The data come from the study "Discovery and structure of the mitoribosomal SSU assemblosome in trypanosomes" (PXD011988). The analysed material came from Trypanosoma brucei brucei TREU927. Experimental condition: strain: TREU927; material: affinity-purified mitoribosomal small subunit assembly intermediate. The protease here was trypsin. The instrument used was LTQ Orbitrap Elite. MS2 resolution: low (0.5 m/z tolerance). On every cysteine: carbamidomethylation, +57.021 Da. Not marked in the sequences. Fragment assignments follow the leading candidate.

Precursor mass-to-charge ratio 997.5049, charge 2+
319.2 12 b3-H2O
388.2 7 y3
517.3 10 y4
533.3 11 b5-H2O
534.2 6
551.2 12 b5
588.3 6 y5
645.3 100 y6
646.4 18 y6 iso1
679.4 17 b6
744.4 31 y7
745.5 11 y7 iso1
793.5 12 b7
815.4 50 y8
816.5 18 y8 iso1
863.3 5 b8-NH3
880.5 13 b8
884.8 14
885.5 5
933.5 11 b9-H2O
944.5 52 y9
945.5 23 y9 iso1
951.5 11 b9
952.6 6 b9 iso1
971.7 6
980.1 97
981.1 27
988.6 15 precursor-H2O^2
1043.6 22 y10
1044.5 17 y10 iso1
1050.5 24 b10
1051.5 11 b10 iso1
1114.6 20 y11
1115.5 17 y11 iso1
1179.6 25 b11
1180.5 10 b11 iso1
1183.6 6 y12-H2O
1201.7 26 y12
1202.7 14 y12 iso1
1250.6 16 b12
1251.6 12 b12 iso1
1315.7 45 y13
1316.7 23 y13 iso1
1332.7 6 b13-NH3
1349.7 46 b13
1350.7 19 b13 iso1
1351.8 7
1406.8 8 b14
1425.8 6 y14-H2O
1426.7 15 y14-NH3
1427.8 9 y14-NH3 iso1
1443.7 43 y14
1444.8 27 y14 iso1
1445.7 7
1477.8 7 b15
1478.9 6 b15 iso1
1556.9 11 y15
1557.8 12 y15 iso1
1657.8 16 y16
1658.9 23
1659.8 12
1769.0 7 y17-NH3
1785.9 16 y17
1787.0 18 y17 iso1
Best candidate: HAQTLQNSAVEAVGAENVR
Match confidence: 0.99
PTMs: none
Formula: C82H136N28O30
Precursor mass error: -1.2 ppm
Source protein: Uncharacterized protein (Tb09.160.4750, Q38ET1)
Organism: Trypanosoma brucei
Precursor neutral mass: 1992.995 Da
Residues whose order the peaks leave open: H1-A2, N17-R19